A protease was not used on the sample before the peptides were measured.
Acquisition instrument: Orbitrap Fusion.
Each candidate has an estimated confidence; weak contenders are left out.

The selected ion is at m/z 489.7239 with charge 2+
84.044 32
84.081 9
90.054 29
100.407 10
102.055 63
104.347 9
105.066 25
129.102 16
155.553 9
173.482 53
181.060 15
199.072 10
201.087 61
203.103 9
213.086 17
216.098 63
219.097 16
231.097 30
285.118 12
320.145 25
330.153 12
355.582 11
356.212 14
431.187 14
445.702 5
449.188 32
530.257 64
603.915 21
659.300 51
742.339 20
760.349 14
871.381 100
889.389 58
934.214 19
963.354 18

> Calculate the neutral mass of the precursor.
With 1.00728 as the proton mass, (m/z − 1.00728) × 2 = 977.433 Da.

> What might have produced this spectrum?
- SQSQVETEA, 0.99

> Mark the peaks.
871.381 b8-H2O, 530.257 b5, 102.055 immonium E, 216.098 b2, 201.087 y2-H2O, 889.389 b8, 659.300 b6, 449.188 y4, 84.044 immonium E-H2O, 231.097 ET internal, 90.054 y1, 320.145 y3, 742.339 b7-H2O, 213.086 ET-H2O internal, 219.097 y2, 760.349 b7, 431.187 b4, 285.118 b3-H2O, 199.072 b2-NH3, 203.103 ET-CO internal

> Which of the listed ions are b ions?
b2, b4, b5, b6, b7 and b8.

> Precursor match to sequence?
Theoretical m/z = 489.7224, thus error = +3.1 ppm.